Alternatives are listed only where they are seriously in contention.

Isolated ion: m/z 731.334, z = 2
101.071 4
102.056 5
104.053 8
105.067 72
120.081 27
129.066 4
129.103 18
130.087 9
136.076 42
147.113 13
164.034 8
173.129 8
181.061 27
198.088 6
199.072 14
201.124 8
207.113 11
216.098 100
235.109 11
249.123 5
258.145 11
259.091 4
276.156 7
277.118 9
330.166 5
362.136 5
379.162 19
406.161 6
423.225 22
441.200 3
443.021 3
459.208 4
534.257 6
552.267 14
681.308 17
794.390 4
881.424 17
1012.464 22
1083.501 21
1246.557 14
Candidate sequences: {"SQYAMSIEEFEK": 0.99}
Modified residues: none; Calculated monoisotopic mass: 1460.6493 Da; Intensity explained: 81%; Bonds covered: 10 of 11; Stretches of unproven order: S1-Q2
Marked peaks:
216.098	b2
136.076	Imm-Y
120.081	Imm-F
423.225	y3
1012.464	y8
1083.501	y9
379.162	b3
129.103	y1-H2O
881.424	y7
681.308	y5
552.267	y4
1246.557	y10
199.072	b2-NH3
147.113	y1
207.113	internal YA-CO
235.109	internal YA
258.145	y2-H2O
277.118	internal EF
130.087	y1-NH3
173.129	internal SI-CO
201.124	internal SI
104.053	Imm-M
276.156	y2
406.161	internal EEF
534.257	y4-H2O
198.088	b2-H2O
330.166	internal SIE
249.123	internal EF-CO
362.136	b3-NH3
102.056	Imm-E
259.091	internal EE
101.071	Imm-Q
794.390	y6
459.208	internal SIEE

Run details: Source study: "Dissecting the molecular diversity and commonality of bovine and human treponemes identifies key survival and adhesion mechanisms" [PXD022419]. Sample conditions: material: cell pellet. Proteins were cut into peptides with trypsin. The experiment used Q Exactive as its mass spectrometer.